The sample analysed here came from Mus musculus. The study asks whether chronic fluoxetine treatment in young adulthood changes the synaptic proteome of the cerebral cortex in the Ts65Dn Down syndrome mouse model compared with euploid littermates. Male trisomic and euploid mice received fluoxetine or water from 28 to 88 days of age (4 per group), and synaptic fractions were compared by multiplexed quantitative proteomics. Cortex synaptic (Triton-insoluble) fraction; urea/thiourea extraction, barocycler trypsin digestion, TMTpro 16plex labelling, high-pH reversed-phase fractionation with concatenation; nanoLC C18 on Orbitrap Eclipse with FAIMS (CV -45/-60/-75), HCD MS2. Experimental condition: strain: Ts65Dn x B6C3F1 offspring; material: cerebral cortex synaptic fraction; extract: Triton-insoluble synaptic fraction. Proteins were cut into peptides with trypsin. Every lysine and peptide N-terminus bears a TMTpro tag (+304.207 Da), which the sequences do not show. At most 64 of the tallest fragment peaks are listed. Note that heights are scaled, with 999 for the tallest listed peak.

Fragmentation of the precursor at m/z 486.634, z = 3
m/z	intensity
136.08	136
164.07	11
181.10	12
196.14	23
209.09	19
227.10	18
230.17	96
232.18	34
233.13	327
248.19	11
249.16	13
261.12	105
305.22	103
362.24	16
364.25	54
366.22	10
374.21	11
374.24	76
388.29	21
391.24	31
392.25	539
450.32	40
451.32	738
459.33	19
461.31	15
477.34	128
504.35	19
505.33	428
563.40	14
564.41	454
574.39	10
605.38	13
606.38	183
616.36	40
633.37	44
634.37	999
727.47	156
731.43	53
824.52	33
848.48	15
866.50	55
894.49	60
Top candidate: SIEPYLK 99%
PTMs: only the fixed ones
Theoretical neutral mass: 1456.8787 Da
Share of listed intensity explained: 90%
Backbone bonds with an ion: 6 of 6
From protein: Succinate dehydrogenase [ubiquinone] iron-sulfur subunit, mitochondrial (Sdhb, Q9CQA3)
Residues: 154-160
Order not shown by the fragments: none
Matched peaks: 136.08 = immonium Y; 209.09 = internal-EP-H2O; 227.10 = internal-EP; 233.13 = internal-PY-CO; 261.12 = internal-PY; 305.22 = intact tag; 364.25 = a1; 374.21 = internal-PYL; 392.25 = b1; 451.32 = y1; 477.34 = a2; 505.33 = b2; 564.41 = y2; 606.38 = a3; 616.36 = b3-H2O; 634.37 = b3; 727.47 = y3; 731.43 = b4; 824.52 = y4; 866.50 = a5; 894.49 = b5